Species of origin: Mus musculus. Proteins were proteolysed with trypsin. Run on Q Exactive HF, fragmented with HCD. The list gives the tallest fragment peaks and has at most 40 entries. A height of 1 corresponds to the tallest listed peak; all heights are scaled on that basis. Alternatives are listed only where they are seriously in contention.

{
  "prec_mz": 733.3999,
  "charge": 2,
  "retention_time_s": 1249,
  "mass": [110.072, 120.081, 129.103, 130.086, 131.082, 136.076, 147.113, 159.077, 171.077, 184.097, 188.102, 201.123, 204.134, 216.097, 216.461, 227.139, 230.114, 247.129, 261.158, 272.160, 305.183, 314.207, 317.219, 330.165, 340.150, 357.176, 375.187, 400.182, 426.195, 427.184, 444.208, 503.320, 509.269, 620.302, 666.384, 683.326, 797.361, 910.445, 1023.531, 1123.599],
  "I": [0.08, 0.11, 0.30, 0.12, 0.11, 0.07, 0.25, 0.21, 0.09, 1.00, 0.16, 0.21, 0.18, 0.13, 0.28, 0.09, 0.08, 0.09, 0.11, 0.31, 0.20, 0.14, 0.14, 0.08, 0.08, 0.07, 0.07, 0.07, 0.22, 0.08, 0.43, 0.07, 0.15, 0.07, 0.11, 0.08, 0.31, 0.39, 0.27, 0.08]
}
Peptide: SALATQK[+100.0160]YSVAVK
Conf.: 90%
Modified residues: succinylation on K7; Molecular formula: C65H108N16O22; Monoisotopic mass: 1464.7824 Da; Mass error: +1.9 ppm; Bonds covered: 7 of 12; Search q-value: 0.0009; From protein: Isocitrate dehydrogenase [NADP], mitochondrial (Idh2, P54071); Protein positions: 100-112; Observed mass: 1464.785 Da; Order not fixed by the main ion series: S1-A2, T5-K7, S9-V10, A11-V12
Assigned peaks: 147.113 [y1]; 317.219 [y3]; 503.320 [y5]; 666.384 [y6]; 1123.599 [y9]; 159.077 [b2]; 272.160 [b3]; 129.103 [y1-18]; 130.086 [y1-17]; 131.082 [a2]; 136.076 [Imm-Y]